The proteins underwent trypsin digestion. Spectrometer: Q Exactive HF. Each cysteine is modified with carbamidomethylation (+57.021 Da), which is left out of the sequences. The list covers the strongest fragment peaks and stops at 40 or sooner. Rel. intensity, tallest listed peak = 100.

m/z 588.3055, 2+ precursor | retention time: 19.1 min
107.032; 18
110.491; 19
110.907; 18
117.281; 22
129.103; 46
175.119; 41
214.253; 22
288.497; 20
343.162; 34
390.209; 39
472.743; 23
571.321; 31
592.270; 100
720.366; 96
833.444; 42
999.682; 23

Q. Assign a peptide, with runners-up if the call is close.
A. {"VDQLKSDQSR": 0.99}

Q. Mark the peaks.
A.
y1+ 175.119
b3+ 343.162
y3+ 390.209
y8-NH3++ 472.743
y5+ 592.270
y6+ 720.366
y7+ 833.444